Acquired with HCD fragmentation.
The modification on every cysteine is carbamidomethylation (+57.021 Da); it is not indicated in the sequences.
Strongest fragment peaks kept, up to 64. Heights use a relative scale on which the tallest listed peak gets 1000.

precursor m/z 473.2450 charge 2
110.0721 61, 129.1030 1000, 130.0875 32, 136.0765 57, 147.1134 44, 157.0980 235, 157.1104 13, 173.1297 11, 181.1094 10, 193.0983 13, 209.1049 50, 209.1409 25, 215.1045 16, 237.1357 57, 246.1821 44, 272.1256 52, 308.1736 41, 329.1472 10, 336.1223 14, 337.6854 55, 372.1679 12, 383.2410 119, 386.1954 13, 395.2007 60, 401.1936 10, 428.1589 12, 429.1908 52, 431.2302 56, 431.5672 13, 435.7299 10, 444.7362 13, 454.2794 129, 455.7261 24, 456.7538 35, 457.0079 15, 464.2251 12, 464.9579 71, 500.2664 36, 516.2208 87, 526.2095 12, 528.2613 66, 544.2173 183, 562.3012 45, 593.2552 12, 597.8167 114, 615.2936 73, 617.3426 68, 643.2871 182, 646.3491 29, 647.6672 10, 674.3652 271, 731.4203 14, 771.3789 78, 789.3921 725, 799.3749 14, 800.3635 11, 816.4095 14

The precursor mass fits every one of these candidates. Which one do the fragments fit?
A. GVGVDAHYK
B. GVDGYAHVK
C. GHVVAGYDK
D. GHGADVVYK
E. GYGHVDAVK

Option B, GVDGYAHVK.

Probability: 99%
Interpreted peaks: 147.1134 y1, 246.1821 y2, 383.2410 y3, 454.2794 y4, 617.3426 y5, 674.3652 y6, 337.6854 y6++, 789.3921 y7, 395.2007 y7++, 444.7362 y8++, 157.0980 b2, 272.1256 b3, 329.1472 b4, 799.3749 b8, 130.0875 y1-NH3, 771.3789 y7-H2O, 386.1954 y7-H2O++, 435.7299 y8-H2O++, 129.1030 a2, 181.1094 AH-CO internal, 209.1049 AH internal, 209.1409 HV-CO internal, 215.1045 VD internal, 237.1357 HV internal, 308.1736 AHV internal, 336.1223 DGY internal, 372.1679 YAH internal, 429.1908 GYAH internal, 110.0721 immonium H, 136.0765 immonium Y